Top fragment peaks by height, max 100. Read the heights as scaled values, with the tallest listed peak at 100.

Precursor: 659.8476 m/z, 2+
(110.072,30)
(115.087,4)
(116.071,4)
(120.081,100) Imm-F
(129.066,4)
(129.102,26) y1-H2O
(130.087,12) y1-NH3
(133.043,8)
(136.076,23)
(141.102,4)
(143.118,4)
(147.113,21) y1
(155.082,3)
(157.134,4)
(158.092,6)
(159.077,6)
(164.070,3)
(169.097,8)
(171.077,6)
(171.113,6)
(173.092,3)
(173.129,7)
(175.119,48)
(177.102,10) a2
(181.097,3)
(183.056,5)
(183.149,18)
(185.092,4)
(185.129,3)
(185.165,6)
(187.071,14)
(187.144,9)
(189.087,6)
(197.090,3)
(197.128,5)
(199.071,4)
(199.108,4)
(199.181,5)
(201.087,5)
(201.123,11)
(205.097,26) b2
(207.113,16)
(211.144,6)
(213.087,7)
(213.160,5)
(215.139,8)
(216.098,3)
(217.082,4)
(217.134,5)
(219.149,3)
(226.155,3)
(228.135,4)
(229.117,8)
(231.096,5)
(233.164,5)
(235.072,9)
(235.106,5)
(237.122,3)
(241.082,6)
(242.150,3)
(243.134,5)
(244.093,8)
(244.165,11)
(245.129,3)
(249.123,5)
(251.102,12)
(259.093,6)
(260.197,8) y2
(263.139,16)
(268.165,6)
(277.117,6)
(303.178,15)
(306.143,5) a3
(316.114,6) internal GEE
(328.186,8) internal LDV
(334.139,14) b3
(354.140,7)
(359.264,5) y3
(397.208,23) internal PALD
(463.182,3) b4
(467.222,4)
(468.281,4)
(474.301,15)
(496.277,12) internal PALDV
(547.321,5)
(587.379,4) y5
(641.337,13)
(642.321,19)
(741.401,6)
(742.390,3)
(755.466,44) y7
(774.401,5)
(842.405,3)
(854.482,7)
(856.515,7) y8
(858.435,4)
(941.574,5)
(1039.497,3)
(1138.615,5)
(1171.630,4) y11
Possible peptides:
1) FGEETPALDVLK: firm, 99%
PTMs: none; Precursor error: -0.7 ppm; Observed mass: 1317.681 Da

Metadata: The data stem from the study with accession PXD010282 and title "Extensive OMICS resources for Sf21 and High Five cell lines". Species in the dataset: Spodoptera frugiperda and Trichoplusia ni. Recorded for this sample: strain: Sf21; material: cells; extract: tryptic peptides, high pH reversed-phase prefractionated; method: MaxQuant Andromeda peak list, HCD FTMS. Protease: trypsin. Where isotope peaks gave a fragment's charge, it was converted to its singly charged m/z.